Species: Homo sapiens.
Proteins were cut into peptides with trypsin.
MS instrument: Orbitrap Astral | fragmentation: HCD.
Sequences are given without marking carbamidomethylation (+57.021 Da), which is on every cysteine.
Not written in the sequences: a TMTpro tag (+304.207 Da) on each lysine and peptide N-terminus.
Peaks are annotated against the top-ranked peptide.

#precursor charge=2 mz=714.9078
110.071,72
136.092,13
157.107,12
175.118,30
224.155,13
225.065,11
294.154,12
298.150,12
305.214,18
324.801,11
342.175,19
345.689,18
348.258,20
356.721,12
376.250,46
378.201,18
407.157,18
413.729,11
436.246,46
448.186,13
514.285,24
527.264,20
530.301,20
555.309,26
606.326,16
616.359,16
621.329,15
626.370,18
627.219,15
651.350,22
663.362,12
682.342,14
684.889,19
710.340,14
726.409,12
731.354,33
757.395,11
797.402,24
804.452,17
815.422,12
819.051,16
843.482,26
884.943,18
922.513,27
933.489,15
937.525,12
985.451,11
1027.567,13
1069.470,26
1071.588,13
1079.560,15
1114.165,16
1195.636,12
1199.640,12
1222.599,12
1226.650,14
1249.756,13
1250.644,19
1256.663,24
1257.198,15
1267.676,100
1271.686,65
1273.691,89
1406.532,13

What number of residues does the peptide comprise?
10 amino acid residues.

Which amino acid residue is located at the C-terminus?
Arginine [R].

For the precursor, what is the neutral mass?
Evaluating 2 × (m/z − 1.00728) gives 1427.801 Da.

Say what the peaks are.
110.07 -> imm H, 157.11 -> y1-18, 175.12 -> y1, 294.15 -> int HVG, 305.21 -> whole tag, 348.26 -> a1, 376.25 -> b1, 436.25 -> b5(2+), 514.29 -> b7(2+), 621.33 -> b3, 922.51 -> y8, 1027.57 -> b7

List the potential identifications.
AMNLHVGNLR, 95%

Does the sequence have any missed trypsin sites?
Zero.

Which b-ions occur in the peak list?
b1, b3, b5 and b7.

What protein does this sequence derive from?
Tyrosine-protein phosphatase non-receptor type 23 (PTPN23, Q9H3S7), residues 518 to 527.

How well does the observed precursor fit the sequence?
Expected m/z 714.9069; deviation +1.3 ppm.